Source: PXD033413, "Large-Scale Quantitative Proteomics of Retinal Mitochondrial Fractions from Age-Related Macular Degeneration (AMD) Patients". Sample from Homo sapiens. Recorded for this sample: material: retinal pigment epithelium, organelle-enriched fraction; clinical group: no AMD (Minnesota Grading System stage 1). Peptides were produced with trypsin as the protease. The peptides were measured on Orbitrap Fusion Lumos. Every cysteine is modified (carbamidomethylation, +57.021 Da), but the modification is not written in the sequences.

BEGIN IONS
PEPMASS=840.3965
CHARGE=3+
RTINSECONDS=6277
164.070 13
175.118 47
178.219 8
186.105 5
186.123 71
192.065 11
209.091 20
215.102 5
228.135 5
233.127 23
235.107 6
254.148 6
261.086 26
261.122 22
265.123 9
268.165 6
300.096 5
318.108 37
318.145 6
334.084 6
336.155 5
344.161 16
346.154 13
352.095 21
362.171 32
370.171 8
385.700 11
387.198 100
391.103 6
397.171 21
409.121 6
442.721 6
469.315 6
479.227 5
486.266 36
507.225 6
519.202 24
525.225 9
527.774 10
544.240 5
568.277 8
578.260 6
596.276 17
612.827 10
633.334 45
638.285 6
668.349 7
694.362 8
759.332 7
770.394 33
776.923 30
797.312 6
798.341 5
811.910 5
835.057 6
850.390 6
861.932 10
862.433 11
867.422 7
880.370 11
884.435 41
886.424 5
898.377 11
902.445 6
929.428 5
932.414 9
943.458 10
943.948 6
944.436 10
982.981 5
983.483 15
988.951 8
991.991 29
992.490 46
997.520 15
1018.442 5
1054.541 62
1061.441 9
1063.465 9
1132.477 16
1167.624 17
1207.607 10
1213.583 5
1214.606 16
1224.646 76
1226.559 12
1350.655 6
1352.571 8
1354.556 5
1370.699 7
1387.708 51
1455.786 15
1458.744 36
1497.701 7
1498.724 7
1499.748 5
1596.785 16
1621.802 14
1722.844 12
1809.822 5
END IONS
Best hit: [Formyl]-YCGKPYTYAYGLGLNHFVPDR [strong]
Elemental formula: C117H163N29O32S | Calculated monoisotopic mass: 2518.1740 Da | From protein: Retinoid isomerohydrolase (RPE65, Q16518) | Residues: 426-446 | Species: Homo sapiens | Observed mass: 2518.168 Da | Stretches of unproven order: P19-D20
Marked peaks: a1 at 164.070; y1 at 175.118; internal GK at 186.123; b1 at 192.065; internal LN at 228.135; internal PY-CO at 233.127; internal YA at 235.107; internal PY at 261.122; internal TYA-H2O at 318.145; b2-H2O at 334.084; internal TYA at 336.155; internal PYT-H2O at 344.161; internal CGK at 346.154; b2 at 352.095; internal PYT at 362.171; y3-NH3 at 370.171; y6 2+ at 385.700; y3 at 387.198; b3-H2O at 391.103; b3 at 409.121; y7 2+ at 442.721; y4 at 486.266; b4-H2O at 519.202; y9 2+ at 527.774; y11 2+ at 612.827; y5 at 633.334; y12 2+ at 694.362; internal PYTYAY at 759.332; y6 at 770.394; y15 2+ at 861.932; y15 2+ isotope at 862.433; b7-H2O at 880.370; y7 at 884.435; b7 at 898.377; y16 2+ at 943.458; y17-H2O 2+ at 982.981; y17-NH3 2+ at 983.483; y17 2+ at 991.991; y17 2+ isotope at 992.490; y8 at 997.520; y9 at 1054.541; b8 at 1061.441; b9 at 1132.477; y10 at 1167.624; y11 at 1224.646; b11 at 1352.571; y12 at 1387.708; y13 at 1458.744; y14 at 1621.802; y15 at 1722.844